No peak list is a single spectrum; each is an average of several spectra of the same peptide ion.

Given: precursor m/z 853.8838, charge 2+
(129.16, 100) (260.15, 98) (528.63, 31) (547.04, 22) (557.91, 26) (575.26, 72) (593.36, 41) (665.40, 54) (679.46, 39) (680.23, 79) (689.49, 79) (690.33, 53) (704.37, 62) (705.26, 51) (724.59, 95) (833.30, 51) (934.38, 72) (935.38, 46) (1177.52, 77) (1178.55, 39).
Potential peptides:
- EEAEADKTEEEGEIK | 99%
Chemical formula: C69H111N17O33
Calculated monoisotopic mass: 1705.7530 Da
Cleavages seen: 7 of 14
Order taken from the database: E1-A3, E4-A5, D6-K7, E11-E13, I14-K15
Peaks accounted for: 260.15 = y2, 575.26 = y5, 704.37 = y6, 833.30 = y7, 934.38 = y8, 1177.52 = y10, 689.49 = y12^2+, 129.16 = y1-18, 557.91 = b10-18^2+, 935.38 = y8 isotope, 1178.55 = y10 isotope

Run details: The sample material stems from Zea mays. Fragmentation technique: HCD. Fragments were measured at unit resolution, so match them within 0.5 m/z.